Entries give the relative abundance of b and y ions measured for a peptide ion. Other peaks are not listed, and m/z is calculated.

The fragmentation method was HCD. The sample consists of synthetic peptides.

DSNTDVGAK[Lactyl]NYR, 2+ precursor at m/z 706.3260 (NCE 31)
  175.119[1121] (y1)
  203.066[952] (b2)
  317.109[645] (b3)
  338.182[715] (y2)
  390.704[63] (y6++)
  418.157[1150] (b4)
  440.238[84] (y7++)
  452.225[1345] (y3)
  497.751[47] (y8++)
  533.184[1108] (b5)
  605.297[92] (y10++)
  632.252[289] (b6)
  648.813[26] (y11++)
  652.341[1569] (y4)
  723.378[1292] (y5)
  760.311[27] (b8)
  780.400[10000] (y6)
  879.468[3499] (y7)
  960.427[45] (b9)
  994.495[2700] (y8)
  1074.470[6] (b10)
  1095.543[915] (y9)
  1209.586[131] (y10)
  1296.618[6] (y11)

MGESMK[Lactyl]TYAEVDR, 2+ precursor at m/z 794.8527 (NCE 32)
  175.119[5264] (y1)
  189.069[4016] (b2)
  290.146[1747] (y2)
  318.112[2717] (b3)
  389.214[1849] (y3)
  405.144[1688] (b4)
  518.257[2607] (y4)
  527.264[445] (y8++)
  536.184[276] (b5)
  589.294[3411] (y5)
  592.784[230] (y9++)
  636.300[151] (y10++)
  729.332[114] (y12++)
  736.300[428] (b6)
  752.357[6836] (y6)
  837.348[343] (b7)
  853.405[10000] (y7)
  1053.521[6206] (y8)
  1184.562[1912] (y9)
  1200.491[31] (b10)
  1271.594[2627] (y10)
  1299.560[56] (b11)
  1400.636[376] (y11)
  1457.658[781] (y12)

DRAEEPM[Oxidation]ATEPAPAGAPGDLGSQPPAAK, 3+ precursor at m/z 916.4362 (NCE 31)
  145.097[298] (y3++)
  147.113[1924] (y1)
  218.150[665] (y2)
  242.150[684] (y5++)
  272.135[172] (b2)
  386.240[1735] (y4)
  423.177[1855] (b7++)
  434.748[303] (y9++)
  458.695[1150] (b8++)
  472.215[550] (b4)
  483.293[10000] (y5)
  509.219[2106] (b9++)
  569.299[6533] (y12++)
  573.740[925] (b10++)
  601.258[3279] (b5)
  604.817[267] (y13++)
  622.267[1447] (b11++)
  657.785[786] (b12++)
  698.310[197] (b6)
  698.383[696] (y7)
  706.312[193] (b13++)
  717.373[5864] (y16++)
  755.405[1726] (y8)
  770.341[831] (b15++)
  801.418[1953] (y18++)
  805.859[497] (b16++)
  845.346[139] (b7)
  868.489[1980] (y9)
  983.516[809] (y10)
  996.952[307] (b20++)
  1017.431[958] (b9)
  1025.463[285] (b21++)
  1040.537[724] (y11)
  1137.590[6089] (y12)
  1146.473[3721] (b10)
  1208.627[390] (y13)
  1243.526[60] (b11)
  1265.648[883] (y14)
  1314.563[2937] (b12)
  1316.637[279] (y27++)
  1336.686[92] (y15)
  1433.738[757] (y16)
  1482.653[318] (b14)
  1539.674[47] (b15)
  1601.828[53] (y18)
  1610.712[321] (b16)

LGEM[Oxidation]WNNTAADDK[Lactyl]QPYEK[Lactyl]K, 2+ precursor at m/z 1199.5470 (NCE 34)
  171.113[563] (b2)
  300.155[1199] (b3)
  347.229[3079] (y2)
  447.191[1412] (b4)
  476.271[1562] (y3)
  633.270[640] (b5)
  736.388[10000] (y5)
  861.356[635] (b7)
  1179.589[955] (y8)
  1294.616[1277] (y9)
  1365.653[1183] (y10)
  1436.690[1543] (y11)

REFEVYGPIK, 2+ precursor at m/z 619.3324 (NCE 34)
  147.113[4119] (y1)
  260.197[448] (y2)
  286.151[405] (b2)
  357.250[1519] (y3)
  403.226[208] (y7++)
  412.701[556] (b6++)
  414.271[2139] (y4)
  441.211[570] (b7++)
  562.262[1698] (b4)
  577.334[975] (y5)
  661.330[3540] (b5)
  676.403[224] (y6)
  824.394[1810] (b6)
  881.415[10000] (b7)
  952.514[358] (y8)
  978.468[337] (b8)
  1081.556[253] (y9)
  1091.552[1583] (b9)

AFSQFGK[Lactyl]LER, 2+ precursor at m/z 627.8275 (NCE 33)
  175.119[2192] (y1)
  219.113[3264] (b2)
  304.162[1005] (y2)
  306.145[517] (b3)
  337.695[92] (y5++)
  411.229[282] (y6++)
  417.246[1715] (y3)
  434.203[228] (b4)
  475.259[88] (y7++)
  476.250[23] (b8++)
  518.775[113] (y8++)
  581.272[180] (b5)
  592.309[28] (y9++)
  617.362[914] (y4)
  638.293[55] (b6)
  674.383[7803] (y5)
  821.452[10000] (y6)
  838.409[40] (b7)
  949.510[2358] (y7)
  1036.542[8828] (y8)
  1183.611[164] (y9)